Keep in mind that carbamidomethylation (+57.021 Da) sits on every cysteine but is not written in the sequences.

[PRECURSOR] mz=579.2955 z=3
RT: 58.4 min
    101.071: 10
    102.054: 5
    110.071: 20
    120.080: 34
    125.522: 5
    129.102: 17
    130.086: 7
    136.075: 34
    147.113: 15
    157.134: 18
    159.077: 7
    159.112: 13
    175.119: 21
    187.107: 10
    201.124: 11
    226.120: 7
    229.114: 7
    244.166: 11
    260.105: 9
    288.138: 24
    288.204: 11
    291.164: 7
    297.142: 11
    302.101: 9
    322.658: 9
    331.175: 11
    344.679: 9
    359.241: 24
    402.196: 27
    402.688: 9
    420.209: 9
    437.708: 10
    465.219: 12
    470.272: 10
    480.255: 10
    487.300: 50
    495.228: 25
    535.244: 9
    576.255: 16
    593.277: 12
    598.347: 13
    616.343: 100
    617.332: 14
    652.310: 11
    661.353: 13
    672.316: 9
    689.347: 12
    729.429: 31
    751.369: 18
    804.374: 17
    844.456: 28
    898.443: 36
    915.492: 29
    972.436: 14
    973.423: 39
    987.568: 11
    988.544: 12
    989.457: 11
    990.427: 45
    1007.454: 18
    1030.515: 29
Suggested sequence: QAQHQIDADIEQALR (high, 99%)
PTMs: none
Elemental formula: C72H118N24O26
Theoretical neutral mass: 1734.8649 Da
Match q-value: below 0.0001
Source protein: Uncharacterized protein (TGME49_224000, S8GEQ4)
Protein's organism: Toxoplasma gondii
Residues the ladder does not order: Q1-H4
Peak annotations:
* 101.071 = a1
* 102.054 = immonium E
* 110.071 = immonium H
* 175.119 = y1
* 288.138 = b5-H2O^2
* 288.204 = y2
* 297.142 = b5^2
* 302.101 = int(DAD)
* 344.679 = b6-H2O^2
* 359.241 = y3
* 402.196 = b7-H2O^2
* 402.688 = b7-NH3^2
* 437.708 = b8-H2O^2
* 465.219 = b4
* 470.272 = y4-NH3
* 487.300 = y4
* 495.228 = b9-H2O^2
* 576.255 = b5-NH3
* 593.277 = b5
* 616.343 = y5
* 689.347 = b6-NH3
* 729.429 = y6
* 804.374 = b7-NH3
* 844.456 = y7
* 915.492 = y8
* 989.457 = b9-H2O
* 990.427 = b9-NH3
* 1007.454 = b9
* 1030.515 = y9

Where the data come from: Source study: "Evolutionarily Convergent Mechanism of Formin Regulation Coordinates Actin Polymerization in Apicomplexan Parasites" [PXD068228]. Material from Toxoplasma gondii ME49 was analysed. Protease for the digest: trypsin. The experiment used Orbitrap Eclipse as its mass spectrometer.